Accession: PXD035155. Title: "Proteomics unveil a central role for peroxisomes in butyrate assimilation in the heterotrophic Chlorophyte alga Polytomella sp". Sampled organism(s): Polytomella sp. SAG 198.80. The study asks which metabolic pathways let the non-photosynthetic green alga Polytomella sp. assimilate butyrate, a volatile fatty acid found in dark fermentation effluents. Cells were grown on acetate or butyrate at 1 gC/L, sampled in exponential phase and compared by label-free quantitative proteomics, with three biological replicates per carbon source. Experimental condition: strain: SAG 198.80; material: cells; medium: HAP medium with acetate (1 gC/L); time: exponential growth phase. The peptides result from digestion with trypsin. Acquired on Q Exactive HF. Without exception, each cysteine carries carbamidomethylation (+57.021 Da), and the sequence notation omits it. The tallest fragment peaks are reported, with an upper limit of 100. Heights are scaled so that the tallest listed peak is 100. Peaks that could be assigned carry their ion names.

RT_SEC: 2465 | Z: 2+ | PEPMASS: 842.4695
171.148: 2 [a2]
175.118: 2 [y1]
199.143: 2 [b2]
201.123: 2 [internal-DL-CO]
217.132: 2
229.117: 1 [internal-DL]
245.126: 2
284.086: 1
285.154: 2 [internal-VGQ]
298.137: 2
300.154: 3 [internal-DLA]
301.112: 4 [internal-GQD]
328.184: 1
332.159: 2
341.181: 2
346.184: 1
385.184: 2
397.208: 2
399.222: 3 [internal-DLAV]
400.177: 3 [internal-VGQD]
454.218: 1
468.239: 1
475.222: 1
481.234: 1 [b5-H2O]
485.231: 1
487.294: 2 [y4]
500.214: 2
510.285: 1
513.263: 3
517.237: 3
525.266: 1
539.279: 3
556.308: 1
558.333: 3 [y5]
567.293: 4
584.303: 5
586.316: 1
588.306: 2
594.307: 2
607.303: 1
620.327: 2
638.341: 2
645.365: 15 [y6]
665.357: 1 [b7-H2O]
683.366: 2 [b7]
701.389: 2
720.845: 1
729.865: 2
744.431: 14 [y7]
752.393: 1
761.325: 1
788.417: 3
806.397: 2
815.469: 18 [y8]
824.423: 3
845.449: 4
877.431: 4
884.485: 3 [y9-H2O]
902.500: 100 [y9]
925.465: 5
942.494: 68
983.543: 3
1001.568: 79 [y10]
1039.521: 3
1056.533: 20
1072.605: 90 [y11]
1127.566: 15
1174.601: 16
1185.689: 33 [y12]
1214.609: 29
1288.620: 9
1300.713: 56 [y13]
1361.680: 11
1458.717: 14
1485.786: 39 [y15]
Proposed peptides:
- VVGQDLAVSAVSAAIQR 0.99
PTMs: none
Monoisotopic mass: 1682.9315 Da
Intensity explained: 64%
Cleavages seen: 12 of 16
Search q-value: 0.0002
Source protein: Uncharacterized protein (PPAR00522_LOCUS10826, A0A7S0UX72)
Residues the ladder does not order: G3-Q4, A14-Q16